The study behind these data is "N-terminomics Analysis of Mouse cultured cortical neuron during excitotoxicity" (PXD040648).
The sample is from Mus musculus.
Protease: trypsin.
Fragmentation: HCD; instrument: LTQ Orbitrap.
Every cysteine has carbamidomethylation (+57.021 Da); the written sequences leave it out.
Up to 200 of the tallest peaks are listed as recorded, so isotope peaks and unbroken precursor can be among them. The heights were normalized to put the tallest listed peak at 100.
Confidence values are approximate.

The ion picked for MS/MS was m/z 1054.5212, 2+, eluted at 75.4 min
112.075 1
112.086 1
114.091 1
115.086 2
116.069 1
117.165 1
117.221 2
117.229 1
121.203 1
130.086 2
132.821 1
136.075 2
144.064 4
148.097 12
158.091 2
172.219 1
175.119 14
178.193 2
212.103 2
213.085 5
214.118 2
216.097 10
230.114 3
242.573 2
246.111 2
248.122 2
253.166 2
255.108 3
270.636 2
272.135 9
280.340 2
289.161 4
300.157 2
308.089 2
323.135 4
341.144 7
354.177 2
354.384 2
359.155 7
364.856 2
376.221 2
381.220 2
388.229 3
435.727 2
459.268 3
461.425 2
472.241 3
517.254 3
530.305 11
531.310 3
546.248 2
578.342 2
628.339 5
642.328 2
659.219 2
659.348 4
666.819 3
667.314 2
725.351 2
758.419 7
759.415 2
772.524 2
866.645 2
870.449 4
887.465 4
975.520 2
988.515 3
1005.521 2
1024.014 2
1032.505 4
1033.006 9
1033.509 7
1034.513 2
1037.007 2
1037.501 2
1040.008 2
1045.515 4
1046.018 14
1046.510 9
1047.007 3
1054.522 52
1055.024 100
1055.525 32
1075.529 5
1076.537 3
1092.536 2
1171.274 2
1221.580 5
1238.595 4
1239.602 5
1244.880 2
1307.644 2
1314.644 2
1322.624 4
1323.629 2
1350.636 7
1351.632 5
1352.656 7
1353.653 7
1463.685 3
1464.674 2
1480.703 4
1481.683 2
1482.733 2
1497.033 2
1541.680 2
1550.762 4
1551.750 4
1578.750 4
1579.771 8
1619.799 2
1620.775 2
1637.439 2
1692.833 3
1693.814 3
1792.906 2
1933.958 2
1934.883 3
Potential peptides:
1) (ac)-TSQIRQNYSTEVEAAVNR, secure, 99%
Modifications: acetylation on the N-terminus
Theoretical neutral mass: 2107.0294 Da
Bond coverage: 16 of 17
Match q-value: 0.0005
Residues whose order the peaks leave open: S2-Q3
Labelled peaks: 112.086 = R-17 immonium; 116.069 = a1; 136.075 = Y immonium; 144.064 = b1; 158.091 = y1-17; 175.119 = y1; 213.085 = b2-18; 214.118 = internal VN; 216.097 = internal SQ; 272.135 = y2-17; 289.161 = y2; 300.157 = internal VEA; 341.144 = b3-18; 359.155 = b3; 388.229 = y3; 459.268 = y4; 472.241 = b4; 530.305 = y5; 531.310 = y5 iso1; 628.339 = b5; 642.328 = y6-17; 659.348 = y6; 666.819 = b11-18^2; 725.351 = b12^2; 758.419 = y7; 870.449 = b7; 887.465 = y8; 988.515 = y9; 1045.515 = p-18^2; 1046.018 = p-17^2; 1046.510 = p-17^2 iso1; 1047.007 = p-17^2 iso2; 1054.522 = p^2; 1055.024 = p^2 iso1; 1055.525 = p^2 iso2; 1075.529 = y10; 1076.537 = y10 iso1; 1221.580 = b10; 1238.595 = y11; 1239.602 = y11 iso1; 1350.636 = b11; 1351.632 = b11 iso1; 1352.656 = y12; 1353.653 = y12 iso1; 1463.685 = y13-17; 1480.703 = y13; 1578.750 = b13; 1619.799 = y14-17; 1933.958 = b17